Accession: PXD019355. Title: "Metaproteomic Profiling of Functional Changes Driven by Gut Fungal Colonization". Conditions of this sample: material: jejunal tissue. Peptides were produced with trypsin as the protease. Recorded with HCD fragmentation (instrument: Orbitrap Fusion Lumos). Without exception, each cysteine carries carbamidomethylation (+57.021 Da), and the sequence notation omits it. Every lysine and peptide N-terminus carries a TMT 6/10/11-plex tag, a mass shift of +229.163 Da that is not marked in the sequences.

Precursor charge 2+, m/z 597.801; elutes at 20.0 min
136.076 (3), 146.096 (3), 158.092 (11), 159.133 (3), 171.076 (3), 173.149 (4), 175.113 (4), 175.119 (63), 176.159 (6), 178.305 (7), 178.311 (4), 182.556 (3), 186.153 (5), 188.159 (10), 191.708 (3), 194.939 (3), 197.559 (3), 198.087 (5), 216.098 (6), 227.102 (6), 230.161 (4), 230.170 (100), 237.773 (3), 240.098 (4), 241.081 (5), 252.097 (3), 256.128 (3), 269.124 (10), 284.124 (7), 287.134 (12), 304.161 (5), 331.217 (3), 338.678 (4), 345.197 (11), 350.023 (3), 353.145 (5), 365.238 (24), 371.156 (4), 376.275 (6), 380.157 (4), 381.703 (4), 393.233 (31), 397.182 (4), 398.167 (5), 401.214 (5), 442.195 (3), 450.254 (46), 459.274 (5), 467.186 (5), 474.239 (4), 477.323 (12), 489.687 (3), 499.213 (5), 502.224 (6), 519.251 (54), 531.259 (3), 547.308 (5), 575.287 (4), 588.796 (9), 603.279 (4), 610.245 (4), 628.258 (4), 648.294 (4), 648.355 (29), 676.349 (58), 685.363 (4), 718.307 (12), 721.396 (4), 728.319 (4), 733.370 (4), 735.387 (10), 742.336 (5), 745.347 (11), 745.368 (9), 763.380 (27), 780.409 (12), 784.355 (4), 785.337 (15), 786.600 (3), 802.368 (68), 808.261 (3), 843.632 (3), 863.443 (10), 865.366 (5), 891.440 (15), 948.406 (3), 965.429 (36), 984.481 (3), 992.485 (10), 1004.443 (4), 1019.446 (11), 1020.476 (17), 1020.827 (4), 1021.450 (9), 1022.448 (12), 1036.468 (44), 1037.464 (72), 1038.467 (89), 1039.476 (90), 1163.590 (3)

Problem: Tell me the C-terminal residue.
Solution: Arginine (R)

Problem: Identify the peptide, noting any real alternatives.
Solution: YGPESQER
Reliability: 0.99

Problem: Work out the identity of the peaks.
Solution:
136.076  imm. Y
158.092  y1-NH3
175.119  y1
230.170  cleaved tag
284.124  GPE internal
287.134  y2-NH3
304.161  y2
365.238  a1
371.156  GPES internal
393.233  b1
442.195  PESQ internal
450.254  b2
502.224  y4-NH3
519.251  y4
547.308  b3
588.796  parent-H2O²⁺
648.294  y5
648.355  a4
676.349  b4
728.319  y6-NH3
735.387  a5
745.347  y6
745.368  b5-H2O
763.380  b5
784.355  y7-H2O
785.337  y7-NH3
802.368  y7
863.443  a6
891.440  b6
992.485  a7
1020.476  b7

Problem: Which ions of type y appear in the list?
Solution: y1, y2, y4, y5, y6 and y7.

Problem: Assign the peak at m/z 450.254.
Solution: The peak at m/z 450.254 is b2: the first 2 residues (YG), charge 1+.